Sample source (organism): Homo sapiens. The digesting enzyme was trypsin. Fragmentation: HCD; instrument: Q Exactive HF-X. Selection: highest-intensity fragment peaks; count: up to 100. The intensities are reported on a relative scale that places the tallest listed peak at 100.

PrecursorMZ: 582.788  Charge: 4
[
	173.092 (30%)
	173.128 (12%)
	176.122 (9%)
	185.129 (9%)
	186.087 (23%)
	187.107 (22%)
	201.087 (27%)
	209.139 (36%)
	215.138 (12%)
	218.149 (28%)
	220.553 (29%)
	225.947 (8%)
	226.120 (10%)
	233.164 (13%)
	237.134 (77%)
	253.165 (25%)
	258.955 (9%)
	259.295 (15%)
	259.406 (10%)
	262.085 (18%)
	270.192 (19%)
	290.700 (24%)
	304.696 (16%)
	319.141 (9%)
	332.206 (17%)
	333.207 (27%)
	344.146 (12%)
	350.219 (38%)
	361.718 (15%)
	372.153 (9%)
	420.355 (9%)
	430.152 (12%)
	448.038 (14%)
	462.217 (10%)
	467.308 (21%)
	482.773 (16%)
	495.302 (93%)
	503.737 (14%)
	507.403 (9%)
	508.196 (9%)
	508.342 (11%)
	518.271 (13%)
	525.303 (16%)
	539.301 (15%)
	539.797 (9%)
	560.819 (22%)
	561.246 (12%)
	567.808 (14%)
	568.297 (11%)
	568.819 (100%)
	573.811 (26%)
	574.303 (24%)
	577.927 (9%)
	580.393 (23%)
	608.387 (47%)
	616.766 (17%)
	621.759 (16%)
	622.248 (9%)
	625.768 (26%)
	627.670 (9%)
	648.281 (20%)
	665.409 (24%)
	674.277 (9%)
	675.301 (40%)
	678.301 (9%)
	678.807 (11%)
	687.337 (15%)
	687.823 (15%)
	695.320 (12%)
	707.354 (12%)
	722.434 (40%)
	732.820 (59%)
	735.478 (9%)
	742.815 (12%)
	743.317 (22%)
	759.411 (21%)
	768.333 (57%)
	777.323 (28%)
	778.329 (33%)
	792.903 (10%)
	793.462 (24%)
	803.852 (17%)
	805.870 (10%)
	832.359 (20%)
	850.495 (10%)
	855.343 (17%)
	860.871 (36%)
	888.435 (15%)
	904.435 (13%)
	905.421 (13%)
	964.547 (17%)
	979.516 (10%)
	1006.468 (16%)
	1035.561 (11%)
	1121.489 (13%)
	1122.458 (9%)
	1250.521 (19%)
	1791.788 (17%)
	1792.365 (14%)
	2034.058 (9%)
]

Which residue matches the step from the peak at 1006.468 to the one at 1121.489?
Taking the difference yields 115.021, in agreement with aspartate (D), residue mass 115.027.

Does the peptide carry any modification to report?
None.

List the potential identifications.
1. LRPGALGGAADVEDTKEGEDEAK (near certain, 99%)

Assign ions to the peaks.
173.09 (EA-CO internal), 185.13 (AL internal), 186.09 (GGA internal), 201.09 (EA internal), 218.15 (y2), 226.12 (PGA internal), 253.17 (b2-NH3), 270.19 (b2), 304.70 (b6++), 333.21 (b7++), 344.15 (DVE internal), 350.22 (b3-NH3), 361.72 (b8++), 462.22 (y4), 467.31 (a5), 495.30 (b5), 503.74 (y9++), 539.80 (b12++), 561.25 (y10++), 580.39 (a6), 608.39 (b6), 616.77 (y11-H2O++), 625.77 (y11++), 648.28 (y6), 665.41 (b7), 675.30 (y12++), 722.43 (b8), 732.82 (y13++), 768.33 (y14++), 777.32 (y7), 793.46 (b9), 803.85 (y15++), 832.36 (y16++), 860.87 (y17++), 905.42 (y8), 979.52 (b11), 1006.47 (y9), 1121.49 (y10), 1250.52 (y11)